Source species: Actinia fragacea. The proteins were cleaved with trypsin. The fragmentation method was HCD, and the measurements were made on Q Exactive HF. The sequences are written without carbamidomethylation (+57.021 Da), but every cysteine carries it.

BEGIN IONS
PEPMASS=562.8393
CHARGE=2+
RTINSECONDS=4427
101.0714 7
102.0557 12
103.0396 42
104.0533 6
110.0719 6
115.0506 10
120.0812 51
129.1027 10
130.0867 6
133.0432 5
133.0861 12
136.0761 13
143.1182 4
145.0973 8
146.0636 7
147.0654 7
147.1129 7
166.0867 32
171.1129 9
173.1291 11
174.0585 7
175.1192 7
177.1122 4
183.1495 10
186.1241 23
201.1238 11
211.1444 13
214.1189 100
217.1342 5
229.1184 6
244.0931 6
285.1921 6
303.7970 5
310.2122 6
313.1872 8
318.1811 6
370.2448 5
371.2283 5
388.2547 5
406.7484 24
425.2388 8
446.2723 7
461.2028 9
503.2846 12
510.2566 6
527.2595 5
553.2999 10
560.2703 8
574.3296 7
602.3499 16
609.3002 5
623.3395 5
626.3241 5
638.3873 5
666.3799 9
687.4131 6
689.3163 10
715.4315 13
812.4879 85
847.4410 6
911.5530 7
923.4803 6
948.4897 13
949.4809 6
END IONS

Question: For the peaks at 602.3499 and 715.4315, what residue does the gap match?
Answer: Observed 113.0816, residue mass 113.0841, matched to leucine or isoleucine (L/I).

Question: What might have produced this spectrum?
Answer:
#1 [+43.0058]-AVVPLVDQLK	85%
#2 other	15%

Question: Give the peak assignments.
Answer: 147.1129: y1+ | 388.2547: y3+ | 503.2846: y4+ | 602.3499: y5+ | 715.4315: y6+ | 812.4879: y7+ | 406.7484: y7++ | 911.5530: y8+ | 115.0506: b1+ | 214.1189: b2+ | 313.1872: b3+ | 129.1027: y1-H2O+ | 130.0867: y1-NH3+ | 370.2448: y3-H2O+ | 371.2283: y3-NH3+ | 186.1241: a2+ | 285.1921: a3+ | 183.1495: internal PL-CO | 211.1444: internal PL | 244.0931: internal DQ | 310.2122: internal VPL | 425.2388: internal PLVD | 553.2999: internal PLVDQ | 666.3799: internal PLVDQL | 101.0714: immonium Q

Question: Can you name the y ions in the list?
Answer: y1, y3, y4, y5, y6, y7 and y8.

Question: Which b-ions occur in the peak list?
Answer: b1, b2 and b3.

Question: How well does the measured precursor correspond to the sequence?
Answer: The mass error is +3.5 ppm, as the calculated m/z is 562.8373.